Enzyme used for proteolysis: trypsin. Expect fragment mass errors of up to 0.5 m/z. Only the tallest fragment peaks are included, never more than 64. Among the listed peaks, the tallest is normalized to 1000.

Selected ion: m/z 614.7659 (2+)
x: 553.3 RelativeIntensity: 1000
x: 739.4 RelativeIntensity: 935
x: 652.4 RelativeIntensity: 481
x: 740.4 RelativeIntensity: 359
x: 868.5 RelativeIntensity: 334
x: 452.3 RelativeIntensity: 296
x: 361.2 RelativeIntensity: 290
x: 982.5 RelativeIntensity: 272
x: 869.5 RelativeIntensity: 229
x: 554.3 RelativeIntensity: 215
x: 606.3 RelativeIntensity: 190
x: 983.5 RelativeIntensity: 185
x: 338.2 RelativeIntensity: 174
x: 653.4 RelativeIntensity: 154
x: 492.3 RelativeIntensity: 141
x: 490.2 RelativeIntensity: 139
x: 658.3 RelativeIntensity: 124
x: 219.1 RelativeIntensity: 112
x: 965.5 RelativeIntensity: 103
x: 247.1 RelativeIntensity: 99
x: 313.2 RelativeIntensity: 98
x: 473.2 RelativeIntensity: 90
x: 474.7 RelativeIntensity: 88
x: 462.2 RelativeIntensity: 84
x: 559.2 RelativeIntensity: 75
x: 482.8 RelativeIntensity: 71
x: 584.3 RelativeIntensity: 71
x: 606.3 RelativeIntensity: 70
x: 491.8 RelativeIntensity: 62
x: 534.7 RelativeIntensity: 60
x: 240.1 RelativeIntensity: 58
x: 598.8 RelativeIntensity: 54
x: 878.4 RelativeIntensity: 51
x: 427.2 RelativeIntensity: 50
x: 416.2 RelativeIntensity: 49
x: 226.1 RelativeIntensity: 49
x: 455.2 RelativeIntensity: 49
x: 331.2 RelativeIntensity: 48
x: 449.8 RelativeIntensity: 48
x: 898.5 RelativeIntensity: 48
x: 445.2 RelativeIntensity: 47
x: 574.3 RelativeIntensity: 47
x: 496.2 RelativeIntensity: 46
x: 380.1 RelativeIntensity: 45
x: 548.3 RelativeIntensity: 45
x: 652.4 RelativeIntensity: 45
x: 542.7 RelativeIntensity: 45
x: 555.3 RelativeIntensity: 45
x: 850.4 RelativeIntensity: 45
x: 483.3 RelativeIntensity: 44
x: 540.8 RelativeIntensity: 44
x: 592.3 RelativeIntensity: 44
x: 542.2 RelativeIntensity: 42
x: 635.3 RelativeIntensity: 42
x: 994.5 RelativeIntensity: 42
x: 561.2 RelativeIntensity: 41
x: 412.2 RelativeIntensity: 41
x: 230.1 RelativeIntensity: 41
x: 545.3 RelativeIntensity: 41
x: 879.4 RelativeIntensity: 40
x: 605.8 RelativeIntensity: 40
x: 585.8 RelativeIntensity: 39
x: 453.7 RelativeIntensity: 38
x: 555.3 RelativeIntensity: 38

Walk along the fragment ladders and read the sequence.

Precursor at m/z 614.7659 and 2+, hence neutral mass 1227.517 Da.

y fragments, read from the C-terminus, starting with one water and one proton (19.018):
y2 338.2: +319.2 = maybe R + Y; order not shown
y3 452.3: +114.1 = N
y4 553.3: +101.0 = T
y5 652.4: +99.1 = V
y6 739.4: +87.0 = S
y7 868.5: +129.1 = E
y8 982.5: +114.0 = N
Intact peptide (MH+) less the final y ion: 246.0 = maybe D + M, or F + V, or M(+15.99) + V; order not shown

b fragments, read from the N-terminus, starting with one proton (1.007):
b2 247.1: +246.1 = maybe D + M, or F + V, or M(+15.99) + V; order not shown
b3 361.2: +114.1 = N
b4 490.2: +129.0 = E

Reading, N- to C-terminus: [gap 246.1]NESVTN[gap 319.2] (unresolved stretches are given as masses).

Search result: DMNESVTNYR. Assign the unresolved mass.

246.1: DM, 246.067 by calculation
319.2: YR, 319.164 by calculation
Calculated mass 1227.519 Da; observed 1227.517 Da.

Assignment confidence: very strong, 99%
Annotation: 553.3 = y4+; 739.4 = y6+; 652.4 = y5+; 740.4 = y6+ 13C; 868.5 = y7+; 452.3 = y3+; 361.2 = b3+; 982.5 = y8+; 869.5 = y7+ 13C; 554.3 = y4+ 13C; 983.5 = y8+ 13C; 338.2 = y2+; 653.4 = y5+ 13C; 490.2 = b4+; 658.3 = b6-H2O+; 219.1 = a2+; 965.5 = y8-NH3+; 247.1 = b2+; 473.2 = b4-NH3+; 462.2 = a4+; 559.2 = b5-H2O+; 491.8 = y8++; 850.4 = y7-H2O+; 635.3 = y5-NH3+; 605.8 = precursor-H2O++